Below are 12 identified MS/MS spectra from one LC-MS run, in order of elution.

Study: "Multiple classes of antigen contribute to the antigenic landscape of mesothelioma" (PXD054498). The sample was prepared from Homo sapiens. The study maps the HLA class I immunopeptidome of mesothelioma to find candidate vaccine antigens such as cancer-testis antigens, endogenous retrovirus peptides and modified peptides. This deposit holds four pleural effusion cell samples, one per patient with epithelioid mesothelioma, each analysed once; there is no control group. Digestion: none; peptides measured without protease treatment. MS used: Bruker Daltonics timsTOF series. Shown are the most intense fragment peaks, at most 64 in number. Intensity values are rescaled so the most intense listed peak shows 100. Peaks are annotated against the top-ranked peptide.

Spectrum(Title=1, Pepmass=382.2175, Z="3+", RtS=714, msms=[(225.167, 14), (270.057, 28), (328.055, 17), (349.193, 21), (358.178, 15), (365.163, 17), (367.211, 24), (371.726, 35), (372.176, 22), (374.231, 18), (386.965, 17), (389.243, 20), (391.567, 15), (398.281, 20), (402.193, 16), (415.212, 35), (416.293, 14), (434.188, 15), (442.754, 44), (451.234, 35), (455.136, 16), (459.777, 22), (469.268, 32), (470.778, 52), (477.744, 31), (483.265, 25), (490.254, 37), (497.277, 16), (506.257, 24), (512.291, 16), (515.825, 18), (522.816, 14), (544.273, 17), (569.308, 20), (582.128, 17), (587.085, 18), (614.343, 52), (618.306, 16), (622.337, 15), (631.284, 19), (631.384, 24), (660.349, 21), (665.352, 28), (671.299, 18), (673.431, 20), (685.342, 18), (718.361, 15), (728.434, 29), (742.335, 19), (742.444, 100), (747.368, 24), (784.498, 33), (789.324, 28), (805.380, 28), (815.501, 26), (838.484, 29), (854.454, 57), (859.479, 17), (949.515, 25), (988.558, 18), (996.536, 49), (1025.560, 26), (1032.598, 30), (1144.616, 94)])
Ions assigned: y6-H2O(2+) (365.163), b6(2+) (371.726), b3 (398.281), b8(2+) (470.778), b5 (614.343), y5 (660.349), b6 (742.444), y6 (747.368), y8 (988.558)
Best match: RLKSEKPTW [0.99]
PTMs: none
Error: -8.2 ppm
Matched intensity: 20%
Species: Homo sapiens

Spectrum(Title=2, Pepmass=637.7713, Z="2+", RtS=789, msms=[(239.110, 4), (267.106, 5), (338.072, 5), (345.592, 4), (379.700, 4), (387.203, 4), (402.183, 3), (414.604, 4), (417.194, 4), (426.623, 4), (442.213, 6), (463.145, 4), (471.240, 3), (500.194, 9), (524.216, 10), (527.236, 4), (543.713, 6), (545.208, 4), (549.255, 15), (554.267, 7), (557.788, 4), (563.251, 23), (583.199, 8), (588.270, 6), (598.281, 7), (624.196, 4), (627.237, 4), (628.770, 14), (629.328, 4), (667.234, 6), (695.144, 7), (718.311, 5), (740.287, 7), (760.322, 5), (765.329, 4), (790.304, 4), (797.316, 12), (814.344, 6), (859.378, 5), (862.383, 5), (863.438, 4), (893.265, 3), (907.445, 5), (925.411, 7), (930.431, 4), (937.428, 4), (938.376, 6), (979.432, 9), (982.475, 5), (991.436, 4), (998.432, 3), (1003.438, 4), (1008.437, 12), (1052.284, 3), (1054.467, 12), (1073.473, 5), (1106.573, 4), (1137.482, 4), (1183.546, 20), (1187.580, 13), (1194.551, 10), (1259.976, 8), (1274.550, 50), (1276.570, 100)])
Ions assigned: a2 (239.110), b2 (267.106), b4 (524.216), b10(2+) (563.251), p-H2O(2+) (628.770), b6 (740.287), b7 (797.316), b8 (925.411), y8 (937.428), y9-NH3 (991.436), y9 (1008.437), b9 (1054.467), y10 (1137.482), p (1274.550)
Best match: HEAWTDGKEAM [0.99]
PTMs: none
Error: -9.2 ppm
Matched intensity: 31%

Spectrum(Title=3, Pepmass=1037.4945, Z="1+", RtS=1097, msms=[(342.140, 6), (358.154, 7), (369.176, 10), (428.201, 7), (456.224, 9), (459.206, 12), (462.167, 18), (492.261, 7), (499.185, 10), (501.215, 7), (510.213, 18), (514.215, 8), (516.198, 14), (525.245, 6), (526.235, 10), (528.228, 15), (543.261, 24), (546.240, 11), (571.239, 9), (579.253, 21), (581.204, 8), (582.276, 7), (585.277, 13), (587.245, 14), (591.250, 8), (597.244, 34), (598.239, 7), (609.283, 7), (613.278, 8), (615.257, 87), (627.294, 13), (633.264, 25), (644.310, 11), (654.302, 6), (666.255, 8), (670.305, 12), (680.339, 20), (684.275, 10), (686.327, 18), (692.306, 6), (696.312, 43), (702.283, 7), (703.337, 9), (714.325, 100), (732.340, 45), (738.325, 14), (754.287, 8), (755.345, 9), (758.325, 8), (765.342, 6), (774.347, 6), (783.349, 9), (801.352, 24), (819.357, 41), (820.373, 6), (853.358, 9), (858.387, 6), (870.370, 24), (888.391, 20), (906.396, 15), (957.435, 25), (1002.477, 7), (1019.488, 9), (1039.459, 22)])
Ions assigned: b3 (358.154), b4 (459.206), y5 (492.261), b5-H2O (528.228), b5 (546.240), b6-H2O (615.257), b6 (633.264), y7 (680.339), b7-H2O (714.325), b7 (732.340), b8-H2O (801.352), b8 (819.357), b8 13C (820.373), b9-H2O (888.391), b9 (906.396), p-H2O (1019.488)
Best match: VEETSSVSSL [0.99]
PTMs: none
Error: -5.0 ppm
Matched intensity: 43%
Species: Homo sapiens

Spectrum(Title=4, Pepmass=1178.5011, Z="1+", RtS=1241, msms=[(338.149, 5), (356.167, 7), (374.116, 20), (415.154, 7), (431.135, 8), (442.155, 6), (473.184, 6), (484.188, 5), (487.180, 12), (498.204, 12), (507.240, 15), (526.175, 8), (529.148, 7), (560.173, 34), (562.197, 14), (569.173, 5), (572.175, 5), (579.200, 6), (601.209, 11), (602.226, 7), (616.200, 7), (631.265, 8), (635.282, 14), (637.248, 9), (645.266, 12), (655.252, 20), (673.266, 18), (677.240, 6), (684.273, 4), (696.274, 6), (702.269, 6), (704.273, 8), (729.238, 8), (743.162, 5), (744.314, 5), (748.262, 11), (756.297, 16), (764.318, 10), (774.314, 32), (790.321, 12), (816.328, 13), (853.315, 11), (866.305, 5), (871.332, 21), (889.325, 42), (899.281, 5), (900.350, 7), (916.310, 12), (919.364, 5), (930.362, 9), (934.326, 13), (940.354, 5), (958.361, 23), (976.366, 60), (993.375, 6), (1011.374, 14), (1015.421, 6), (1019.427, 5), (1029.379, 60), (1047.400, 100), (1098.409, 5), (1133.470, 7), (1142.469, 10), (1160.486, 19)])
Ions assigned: int DEE (374.116), y6 (635.282), a6 (645.266), b6-H2O (655.252), b6 (673.266), b7-H2O (756.297), y7 (764.318), b7 (774.314), b8-H2O (871.332), b8 (889.325), b9-H2O (958.361), b9 (976.366), b10-H2O (1029.379), b10 (1047.400), p-H2O (1160.486)
Best match: GEIDEETDSAL [0.99]
PTMs: none
Error: -4.1 ppm
Matched intensity: 53%
Species: Homo sapiens

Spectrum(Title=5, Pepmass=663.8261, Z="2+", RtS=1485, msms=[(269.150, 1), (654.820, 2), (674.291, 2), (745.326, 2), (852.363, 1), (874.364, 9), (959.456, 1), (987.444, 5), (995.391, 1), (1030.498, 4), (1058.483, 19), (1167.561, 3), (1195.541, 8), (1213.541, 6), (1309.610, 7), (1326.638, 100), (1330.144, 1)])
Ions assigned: p-H2O(2+) (654.820), b5 (674.291), b6 (745.326), b7 (874.364), a8 (959.456), b8 (987.444), a9 (1030.498), b9 (1058.483), a10 (1167.561), b10 (1195.541), p (1326.638)
Best match: REQMEAEIAHL [0.99]
PTMs: none
Error: -1.6 ppm
Matched intensity: 90%
Species: Homo sapiens

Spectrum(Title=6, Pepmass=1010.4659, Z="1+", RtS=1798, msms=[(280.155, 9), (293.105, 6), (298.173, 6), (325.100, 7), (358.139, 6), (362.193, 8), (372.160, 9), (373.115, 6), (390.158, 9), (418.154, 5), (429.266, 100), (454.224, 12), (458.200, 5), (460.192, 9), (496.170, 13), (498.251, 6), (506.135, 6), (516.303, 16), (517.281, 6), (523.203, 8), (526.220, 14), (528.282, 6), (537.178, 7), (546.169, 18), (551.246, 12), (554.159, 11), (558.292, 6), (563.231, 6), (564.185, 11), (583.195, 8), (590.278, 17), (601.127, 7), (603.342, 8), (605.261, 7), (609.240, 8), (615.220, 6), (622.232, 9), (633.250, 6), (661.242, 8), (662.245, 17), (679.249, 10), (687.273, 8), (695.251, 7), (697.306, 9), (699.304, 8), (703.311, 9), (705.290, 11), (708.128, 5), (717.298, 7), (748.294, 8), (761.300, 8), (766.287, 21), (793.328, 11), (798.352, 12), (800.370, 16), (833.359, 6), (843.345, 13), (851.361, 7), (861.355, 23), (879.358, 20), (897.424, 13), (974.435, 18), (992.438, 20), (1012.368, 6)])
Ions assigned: b2 (293.105), int PSL (298.173), y4 (429.266), y5 (516.303), b5-H2O (564.185), y6 (603.342), b6-H2O (661.242), b6 (679.249), b7-H2O (748.294), b7 (766.287), a8 (851.361), b8-H2O (861.355), b8 (879.358), p-H2O (992.438)
Best match: YEDSSPSLL [0.99]
PTMs: none
Error: -1.8 ppm
Matched intensity: 37%
Species: Homo sapiens

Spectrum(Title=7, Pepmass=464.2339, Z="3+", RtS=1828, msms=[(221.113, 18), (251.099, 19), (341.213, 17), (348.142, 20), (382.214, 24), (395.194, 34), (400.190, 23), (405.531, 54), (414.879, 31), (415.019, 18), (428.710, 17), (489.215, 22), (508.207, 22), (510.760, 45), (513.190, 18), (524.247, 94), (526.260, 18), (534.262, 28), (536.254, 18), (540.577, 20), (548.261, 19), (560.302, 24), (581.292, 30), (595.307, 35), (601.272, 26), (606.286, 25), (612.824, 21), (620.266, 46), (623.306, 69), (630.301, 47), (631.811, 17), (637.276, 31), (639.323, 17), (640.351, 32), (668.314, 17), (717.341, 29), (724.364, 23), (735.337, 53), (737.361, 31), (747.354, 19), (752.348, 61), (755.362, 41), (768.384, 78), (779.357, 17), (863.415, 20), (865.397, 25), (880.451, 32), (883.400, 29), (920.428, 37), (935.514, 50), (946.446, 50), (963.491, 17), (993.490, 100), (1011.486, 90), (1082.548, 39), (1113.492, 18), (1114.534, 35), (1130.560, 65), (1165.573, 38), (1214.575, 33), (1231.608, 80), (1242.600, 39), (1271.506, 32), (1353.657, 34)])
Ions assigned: b3 (395.194), b4 (524.247), int EKMF (536.254), a5 (595.307), b5-NH3 (606.286), b5 (623.306), b10(2+) (630.301), y10(2+) (631.811), a6 (724.364), b6-NH3 (735.337), b6 (752.348), y6 (768.384), b7-NH3 (863.415), b7 (880.451), b8-H2O (993.490), b8 (1011.486), b10-NH3 (1242.600)
Best match: KEHEVEKMFTL [0.99]
PTMs: none
Error: -11.8 ppm
Matched intensity: 37%
Species: Homo sapiens

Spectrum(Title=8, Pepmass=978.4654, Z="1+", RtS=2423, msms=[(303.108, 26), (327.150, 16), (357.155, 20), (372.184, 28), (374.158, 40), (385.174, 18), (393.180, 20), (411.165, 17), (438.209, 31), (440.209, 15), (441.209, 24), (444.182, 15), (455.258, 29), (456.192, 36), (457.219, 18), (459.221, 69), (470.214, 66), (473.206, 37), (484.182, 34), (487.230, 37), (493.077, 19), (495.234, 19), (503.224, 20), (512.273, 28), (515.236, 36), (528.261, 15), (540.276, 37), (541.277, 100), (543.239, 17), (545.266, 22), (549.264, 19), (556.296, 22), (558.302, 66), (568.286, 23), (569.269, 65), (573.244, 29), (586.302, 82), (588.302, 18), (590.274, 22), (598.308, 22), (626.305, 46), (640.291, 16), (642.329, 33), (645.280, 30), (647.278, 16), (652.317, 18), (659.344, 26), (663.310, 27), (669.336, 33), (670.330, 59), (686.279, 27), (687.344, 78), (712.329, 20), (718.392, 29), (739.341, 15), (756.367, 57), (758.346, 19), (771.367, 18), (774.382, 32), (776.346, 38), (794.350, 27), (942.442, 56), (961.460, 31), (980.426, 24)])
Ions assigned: int MNG (303.108), int NGVT (372.184), y3 (393.180), b5-NH3 (470.214), b5 (487.230), y5 (549.264), a6 (558.302), b6-H2O (568.286), b6-NH3 (569.269), b6 (586.302), y6 (663.310), b7-H2O (669.336), b7-NH3 (670.330), b7 (687.344), b8-H2O (756.367), b8 (774.382), y7-H2O (776.346), y7 (794.350), p-NH3 (961.460)
Best match: ALMNGVTSW [0.99]
PTMs: none
Error: -6.1 ppm
Matched intensity: 40%
Species: Homo sapiens

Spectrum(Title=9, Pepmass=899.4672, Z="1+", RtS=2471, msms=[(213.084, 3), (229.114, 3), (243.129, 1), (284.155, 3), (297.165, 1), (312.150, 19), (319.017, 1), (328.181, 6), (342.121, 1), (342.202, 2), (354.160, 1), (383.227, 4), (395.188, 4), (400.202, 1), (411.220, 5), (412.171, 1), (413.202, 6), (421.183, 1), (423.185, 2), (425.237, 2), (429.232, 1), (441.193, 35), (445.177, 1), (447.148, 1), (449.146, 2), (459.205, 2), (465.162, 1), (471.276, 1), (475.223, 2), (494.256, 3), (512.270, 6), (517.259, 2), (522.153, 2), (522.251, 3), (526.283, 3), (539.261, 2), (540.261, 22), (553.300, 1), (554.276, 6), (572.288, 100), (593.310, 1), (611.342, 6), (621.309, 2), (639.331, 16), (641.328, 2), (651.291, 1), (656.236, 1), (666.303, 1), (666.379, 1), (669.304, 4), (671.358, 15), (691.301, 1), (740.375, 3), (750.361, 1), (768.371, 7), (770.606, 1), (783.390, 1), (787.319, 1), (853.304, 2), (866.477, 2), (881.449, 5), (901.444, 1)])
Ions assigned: int PD (213.084), b2 (229.114), y2-H2O (243.129), int VPD (312.150), b3 (328.181), y3-H2O (342.202), int VPDV (411.220), b4 (425.237), int EVPD (441.193), a5 (512.270), b5-H2O (522.251), b5 (540.261), y5-H2O (554.276), y5 (572.288), a6 (611.342), b6-H2O (621.309), b6 (639.331), y6 (671.358), a7 (740.375), b7-H2O (750.361), b7 (768.371), p-H2O (881.449)
Best match: VEVPDVEL [0.99]
PTMs: none
Error: -5.4 ppm
Matched intensity: 78%
Species: Homo sapiens

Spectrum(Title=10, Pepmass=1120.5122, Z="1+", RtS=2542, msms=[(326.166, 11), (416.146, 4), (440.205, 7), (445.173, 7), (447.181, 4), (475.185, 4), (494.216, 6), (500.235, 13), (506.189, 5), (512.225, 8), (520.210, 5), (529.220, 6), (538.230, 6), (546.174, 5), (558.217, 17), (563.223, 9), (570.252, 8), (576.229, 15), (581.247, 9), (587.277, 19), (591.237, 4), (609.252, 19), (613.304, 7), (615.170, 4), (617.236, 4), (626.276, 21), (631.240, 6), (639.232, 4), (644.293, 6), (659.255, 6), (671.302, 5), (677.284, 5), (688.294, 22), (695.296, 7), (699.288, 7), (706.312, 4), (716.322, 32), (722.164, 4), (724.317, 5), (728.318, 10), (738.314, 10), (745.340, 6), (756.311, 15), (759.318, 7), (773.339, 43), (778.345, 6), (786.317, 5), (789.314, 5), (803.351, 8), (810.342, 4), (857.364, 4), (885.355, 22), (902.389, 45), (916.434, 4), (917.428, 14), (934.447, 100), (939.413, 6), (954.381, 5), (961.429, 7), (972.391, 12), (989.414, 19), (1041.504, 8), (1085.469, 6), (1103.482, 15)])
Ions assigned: int PLD (326.166), int PLDN (440.205), b5-H2O (494.216), int DNFE (506.189), b5 (512.225), int PLDNF (587.277), b6-NH3 (609.252), b6 (626.276), y6-H2O (706.312), int PLDNFE (716.322), y6 (724.317), a7 (745.340), b7-NH3 (756.311), b7 (773.339), b8-NH3 (885.355), b8 (902.389), y8-H2O (916.434), y8-NH3 (917.428), y8 (934.447), a9 (961.429), b9-NH3 (972.391), b9 (989.414), p-NH3 (1103.482)
Best match: GEPLDNFESL [0.99]
PTMs: none
Error: -3.1 ppm
Matched intensity: 60%
Species: Homo sapiens

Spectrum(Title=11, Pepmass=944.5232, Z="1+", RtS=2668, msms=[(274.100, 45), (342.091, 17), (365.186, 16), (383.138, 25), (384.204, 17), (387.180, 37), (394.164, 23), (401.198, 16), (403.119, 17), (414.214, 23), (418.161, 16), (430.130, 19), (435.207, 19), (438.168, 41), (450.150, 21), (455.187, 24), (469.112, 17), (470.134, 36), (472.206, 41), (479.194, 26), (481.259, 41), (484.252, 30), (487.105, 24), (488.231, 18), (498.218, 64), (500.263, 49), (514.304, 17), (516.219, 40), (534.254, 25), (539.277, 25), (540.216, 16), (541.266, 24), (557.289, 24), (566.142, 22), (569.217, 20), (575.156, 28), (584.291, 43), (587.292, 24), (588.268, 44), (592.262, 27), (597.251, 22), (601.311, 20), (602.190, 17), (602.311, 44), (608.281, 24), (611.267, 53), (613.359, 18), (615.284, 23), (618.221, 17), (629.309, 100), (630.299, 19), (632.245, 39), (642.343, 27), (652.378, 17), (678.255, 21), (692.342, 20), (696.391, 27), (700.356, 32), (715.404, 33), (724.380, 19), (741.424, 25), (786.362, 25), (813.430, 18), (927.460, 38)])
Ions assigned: b4 (401.198), b5 (514.304), a6 (601.311), y6-H2O (613.359), b6 (629.309), b7 (700.356), b8 (813.430)
Best match: LEASLDALL [0.90]; or SADELIAII [0.05]
More than one peptide fits the precursor and some of the fragments.
PTMs: none
Error: -7.1 ppm
Matched intensity: 12%
Species: Homo sapiens

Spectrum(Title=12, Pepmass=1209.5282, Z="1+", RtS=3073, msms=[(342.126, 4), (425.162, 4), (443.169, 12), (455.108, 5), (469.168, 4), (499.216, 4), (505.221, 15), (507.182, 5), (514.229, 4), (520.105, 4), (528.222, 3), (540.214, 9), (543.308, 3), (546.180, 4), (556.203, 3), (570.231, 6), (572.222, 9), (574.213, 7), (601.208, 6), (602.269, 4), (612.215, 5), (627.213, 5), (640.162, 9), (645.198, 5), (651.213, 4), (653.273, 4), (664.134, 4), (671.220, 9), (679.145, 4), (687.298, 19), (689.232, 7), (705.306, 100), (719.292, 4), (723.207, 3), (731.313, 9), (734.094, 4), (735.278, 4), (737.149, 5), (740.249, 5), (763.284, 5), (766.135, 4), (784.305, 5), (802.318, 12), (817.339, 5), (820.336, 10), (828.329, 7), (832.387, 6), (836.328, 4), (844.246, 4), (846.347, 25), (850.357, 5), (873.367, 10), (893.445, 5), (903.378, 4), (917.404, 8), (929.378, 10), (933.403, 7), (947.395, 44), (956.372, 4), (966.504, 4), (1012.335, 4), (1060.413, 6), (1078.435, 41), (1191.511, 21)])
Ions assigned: int DPE (342.126), int PEDT (443.169), b4 (505.221), int PEDTM (574.213), b5 (602.269), y6-H2O (687.298), y6 (705.306), b6 (731.313), y7-H2O (802.318), y7 (820.336), b7-H2O (828.329), b7 (846.347), b8-H2O (929.378), y8 (933.403), b8 (947.395), b9-H2O (1060.413), b9 (1078.435), p-H2O (1191.511)
Best match: FELDPEDTML [0.99]
PTMs: none
Error: -5.1 ppm
Matched intensity: 60%
Species: Homo sapiens